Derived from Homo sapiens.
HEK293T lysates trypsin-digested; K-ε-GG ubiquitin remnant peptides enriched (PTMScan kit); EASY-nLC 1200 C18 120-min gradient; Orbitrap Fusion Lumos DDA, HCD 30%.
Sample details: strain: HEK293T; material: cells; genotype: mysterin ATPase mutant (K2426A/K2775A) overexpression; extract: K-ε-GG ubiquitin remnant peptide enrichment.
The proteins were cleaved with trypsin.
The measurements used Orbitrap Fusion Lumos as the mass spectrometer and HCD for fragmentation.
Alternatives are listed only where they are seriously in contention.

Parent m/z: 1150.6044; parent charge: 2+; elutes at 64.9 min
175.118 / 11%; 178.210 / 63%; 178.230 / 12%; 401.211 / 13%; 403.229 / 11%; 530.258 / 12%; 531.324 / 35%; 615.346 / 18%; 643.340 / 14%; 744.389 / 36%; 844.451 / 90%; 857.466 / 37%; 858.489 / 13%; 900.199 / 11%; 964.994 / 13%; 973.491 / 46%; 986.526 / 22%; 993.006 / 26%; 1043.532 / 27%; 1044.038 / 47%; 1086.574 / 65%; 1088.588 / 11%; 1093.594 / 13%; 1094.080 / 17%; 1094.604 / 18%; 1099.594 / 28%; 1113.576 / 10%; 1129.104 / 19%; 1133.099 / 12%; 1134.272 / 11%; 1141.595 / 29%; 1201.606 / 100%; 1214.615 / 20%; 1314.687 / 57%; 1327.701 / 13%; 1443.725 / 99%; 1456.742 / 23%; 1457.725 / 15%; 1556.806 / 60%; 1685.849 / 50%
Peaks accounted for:
175.12 y1+
401.21 int. TGK(gg)
403.23 y3+
530.26 int. TGK(gg)E
531.32 y4+
615.35 b5+
744.39 b6+
844.45 y7+
857.47 b7+
973.49 y8+
986.53 b8+
993.01 y16++
1043.53 y17++
1044.04 y17++ isotope
1086.57 y9+
1099.59 b9+
1141.60 p-H2O++
1201.61 y10+
1214.62 b10+
1314.69 y11+
1327.70 b11+
1443.73 y12+
1456.74 b12+
1556.81 y13+
1685.85 y14+
Match: TLTGK(gg)EIEIDIEPTDKVER
ID confidence: 99%
Theoretical neutral mass: 2299.1907 Da; Explained intensity: 79%; Backbone bonds with an ion: 13 of 18; Source protein: Ubiquitin-like protein NEDD8 (NEDD8, Q15843); Observed mass: 2299.194 Da